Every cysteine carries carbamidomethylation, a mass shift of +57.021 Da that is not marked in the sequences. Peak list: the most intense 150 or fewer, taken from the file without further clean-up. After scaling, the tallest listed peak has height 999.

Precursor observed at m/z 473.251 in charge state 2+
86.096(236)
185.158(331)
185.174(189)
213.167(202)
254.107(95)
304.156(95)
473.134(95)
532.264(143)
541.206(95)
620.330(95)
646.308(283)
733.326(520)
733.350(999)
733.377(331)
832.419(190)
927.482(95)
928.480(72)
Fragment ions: 304.156 is y2, 532.264 is y4, 646.308 is y5, 733.350 is y6, 832.419 is y7, 86.096 is immonium L/I
Leading candidate: LVSNIDER - 99%
PTMs: none | Calculated mass: 944.4927 Da | Bond coverage: 5 of 7 | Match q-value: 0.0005 | Precursor neutral mass: 944.487 Da

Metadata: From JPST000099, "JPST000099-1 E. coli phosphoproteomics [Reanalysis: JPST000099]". Sample species: Escherichia coli. Experimental condition: extract: phosphopeptide enrichment. The peptides result from digestion with trypsin. The instrument was TripleTOF 5600.